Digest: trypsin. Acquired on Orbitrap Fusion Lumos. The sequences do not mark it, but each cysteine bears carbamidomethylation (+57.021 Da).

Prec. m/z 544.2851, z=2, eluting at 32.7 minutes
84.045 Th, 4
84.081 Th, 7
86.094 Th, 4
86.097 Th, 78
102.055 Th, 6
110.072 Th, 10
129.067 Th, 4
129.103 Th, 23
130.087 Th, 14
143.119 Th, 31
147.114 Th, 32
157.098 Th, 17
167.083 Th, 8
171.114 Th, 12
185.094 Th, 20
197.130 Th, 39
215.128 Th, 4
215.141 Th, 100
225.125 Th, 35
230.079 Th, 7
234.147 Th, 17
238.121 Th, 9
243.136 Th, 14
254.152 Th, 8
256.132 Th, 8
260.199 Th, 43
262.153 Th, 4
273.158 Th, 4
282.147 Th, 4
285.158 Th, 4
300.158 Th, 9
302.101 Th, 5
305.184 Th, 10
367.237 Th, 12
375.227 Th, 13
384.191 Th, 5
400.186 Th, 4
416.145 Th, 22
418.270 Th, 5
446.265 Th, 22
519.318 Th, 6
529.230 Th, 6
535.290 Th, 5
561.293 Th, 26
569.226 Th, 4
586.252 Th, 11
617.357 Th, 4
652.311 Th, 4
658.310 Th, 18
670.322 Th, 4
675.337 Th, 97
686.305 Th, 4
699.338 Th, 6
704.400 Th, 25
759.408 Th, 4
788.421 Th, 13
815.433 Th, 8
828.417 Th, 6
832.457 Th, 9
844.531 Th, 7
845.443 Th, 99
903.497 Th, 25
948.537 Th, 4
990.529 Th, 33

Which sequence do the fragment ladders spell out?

The neutral mass calculated from the precursor m/z 544.2851 and charge 2+ is 1086.556 Da.

Reading the y ions from the C-terminus, with water plus a proton (19.018) as the start:
y1 147.114: +128.096 = K
y2 260.199: +113.085 = L/I
y3 375.227: +115.028 = D
y4 446.265: +71.038 = A
y5 561.293: +115.028 = D
y6 675.337: +114.044 = N
y7 788.421: +113.084 = L/I
y8 845.443: +57.022 = G
Step from the final y ion to the whole peptide (MH+): 242.12 = possibly E + L/I, or K + N, or N + Q

b ions in order from the N-terminus, measured from a proton (1.007):
b2 243.136: +242.129 = possibly E + L/I, or K + N
b3 300.158: +57.022 = G

The steps fix <242.129>GLNDADLK, where a mass stands for residues that they leave open. L is written for L/I.

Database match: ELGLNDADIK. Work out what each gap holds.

242.129 = EL (calculated 242.127)
Total: 1086.556 Da calculated, 1086.556 Da from the precursor.

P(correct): 99%
Fragment matches: y1 (147.11); y2 (260.20); y3 (375.23); y4 (446.27); y5 (561.29); y6 (675.34); y7 (788.42); y8 (845.44); b2 (243.14); b3 (300.16); y1-H2O (129.10); y1-NH3 (130.09); y6-NH3 (658.31); y8-NH3 (828.42); b2-H2O (225.13); b3-H2O (282.15); a1 (102.06); a2 (215.14); p-H2O^2+ (535.29); int(LG-CO) (143.12); int(LG) (171.11); int(ND) (230.08); int(GLN) (285.16); int(DAD) (302.10); int(GLND) (400.19); int(NDAD) (416.15); immonium E-H2O (84.05); immonium K-NH3 (84.08); immonium L/I (86.10)